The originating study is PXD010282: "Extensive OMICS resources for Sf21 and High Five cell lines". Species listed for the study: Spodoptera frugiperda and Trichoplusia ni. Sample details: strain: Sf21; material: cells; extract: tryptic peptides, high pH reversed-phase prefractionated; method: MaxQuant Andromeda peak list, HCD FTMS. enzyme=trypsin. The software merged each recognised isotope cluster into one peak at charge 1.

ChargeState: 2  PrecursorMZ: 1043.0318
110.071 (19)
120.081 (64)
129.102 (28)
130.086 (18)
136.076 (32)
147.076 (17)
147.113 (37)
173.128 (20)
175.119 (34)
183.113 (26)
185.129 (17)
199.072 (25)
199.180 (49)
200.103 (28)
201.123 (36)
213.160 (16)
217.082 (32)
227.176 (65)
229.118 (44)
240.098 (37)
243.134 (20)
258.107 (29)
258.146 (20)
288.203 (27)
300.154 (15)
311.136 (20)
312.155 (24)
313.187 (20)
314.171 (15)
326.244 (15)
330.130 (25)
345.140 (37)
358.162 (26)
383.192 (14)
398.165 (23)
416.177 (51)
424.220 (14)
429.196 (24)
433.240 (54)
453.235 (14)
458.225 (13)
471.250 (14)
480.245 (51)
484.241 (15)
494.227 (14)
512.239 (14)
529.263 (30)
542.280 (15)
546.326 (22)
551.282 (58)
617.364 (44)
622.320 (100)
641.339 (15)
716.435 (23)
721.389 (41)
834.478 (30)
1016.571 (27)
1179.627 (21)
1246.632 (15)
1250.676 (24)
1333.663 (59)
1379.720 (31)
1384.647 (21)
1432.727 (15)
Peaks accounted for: 147.113 y1, 480.245 y4, 551.282 y5, 622.320 y6, 721.389 y7, 834.478 y8, 201.123 b2, 458.225 b4, 529.263 b5, 129.102 y1-H2O, 130.086 y1-NH3, 258.146 y2-H2O, 1016.571 y10-CH4SO, 1250.676 y12-CH4SO, 1379.720 y13-CH4SO, 183.113 b2-H2O, 312.155 b3-H2O, 512.239 b5-NH3, 173.128 a2, 200.103 internal-AAG, 313.187 internal-QAL, 314.171 internal-ALE, 345.140 internal-SEQ, 416.177 internal-SEQA, 120.081 imm F, 136.076 imm Y
First choice: LSEQALEAYM[+15.9949]VLVAAGFEK - 99%
Molecular formula: C94H149N21O30S
Monoisotopic mass: 2084.0500 Da
Explained intensity: 47%
Cleavages seen: 9 of 18
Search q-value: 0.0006
Measured neutral mass: 2084.049 Da